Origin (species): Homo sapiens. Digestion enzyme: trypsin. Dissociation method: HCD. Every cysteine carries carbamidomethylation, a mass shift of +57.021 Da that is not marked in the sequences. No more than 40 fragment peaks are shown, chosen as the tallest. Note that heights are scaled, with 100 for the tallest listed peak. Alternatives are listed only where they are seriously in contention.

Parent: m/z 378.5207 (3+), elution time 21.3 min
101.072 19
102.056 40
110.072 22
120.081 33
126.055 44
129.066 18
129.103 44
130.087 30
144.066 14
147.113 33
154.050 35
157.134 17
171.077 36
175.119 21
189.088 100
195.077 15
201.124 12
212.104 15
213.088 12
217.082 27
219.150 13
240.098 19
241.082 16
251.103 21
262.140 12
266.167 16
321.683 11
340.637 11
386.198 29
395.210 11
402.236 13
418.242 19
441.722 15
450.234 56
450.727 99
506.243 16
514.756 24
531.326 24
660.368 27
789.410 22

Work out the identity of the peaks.
a2: 189.09
y7-NH3++: 450.73
y7-H2O++: 450.23
y1-H2O: 129.10
Imm-E: 102.06
y1: 147.11
y1-NH3: 130.09
y5: 660.37
b2: 217.08
y8-H2O++: 514.76
y4: 531.33
y6: 789.41
y3: 418.24
Imm-Q: 101.07
y4++: 266.17
y2: 262.14
y5-H2O++: 321.68
y6++: 395.21

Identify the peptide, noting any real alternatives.
SEQEELRDK [99%]

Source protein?
Protein KRI1 homolog (KRI1, Q8N9T8), residues 562 to 570.